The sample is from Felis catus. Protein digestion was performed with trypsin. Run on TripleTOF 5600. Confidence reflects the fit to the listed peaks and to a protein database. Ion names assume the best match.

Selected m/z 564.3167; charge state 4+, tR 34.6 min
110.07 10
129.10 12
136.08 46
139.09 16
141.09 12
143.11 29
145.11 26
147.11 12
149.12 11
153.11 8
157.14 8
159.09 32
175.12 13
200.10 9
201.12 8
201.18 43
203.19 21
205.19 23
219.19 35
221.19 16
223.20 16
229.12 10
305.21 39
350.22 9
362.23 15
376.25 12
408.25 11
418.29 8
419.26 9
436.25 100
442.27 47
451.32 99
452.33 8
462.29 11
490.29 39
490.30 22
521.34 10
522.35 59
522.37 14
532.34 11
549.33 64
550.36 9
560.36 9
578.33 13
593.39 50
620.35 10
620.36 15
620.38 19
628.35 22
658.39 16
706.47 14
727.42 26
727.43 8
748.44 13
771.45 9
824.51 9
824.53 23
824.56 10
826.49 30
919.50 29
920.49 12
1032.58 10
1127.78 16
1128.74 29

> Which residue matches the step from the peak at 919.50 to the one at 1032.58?
The step is 113.08; leucine or isoleucine (L/I) has residue mass 113.08 and matches it.

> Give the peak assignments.
436.25 (b1), 451.32 (y1), 549.33 (b2), 522.35 (y2), 593.39 (y3), 305.21 (cleaved tag), 919.50 (b6), 620.38 (b3), 706.47 (y4), 748.44 (b4), 408.25 (a1), 521.34 (a2), 1032.58 (b7)

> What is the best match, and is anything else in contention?
(itraq8)-MIAQGNLSNTDVLAAK(itraq8), 90%

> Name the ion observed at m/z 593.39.
The signal at m/z 593.39 corresponds to y3, namely the last 3 residues (AAK), charge 1+.

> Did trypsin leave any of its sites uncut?
Count: 0.

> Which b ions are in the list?
b1, b2, b3, b4, b6 and b7.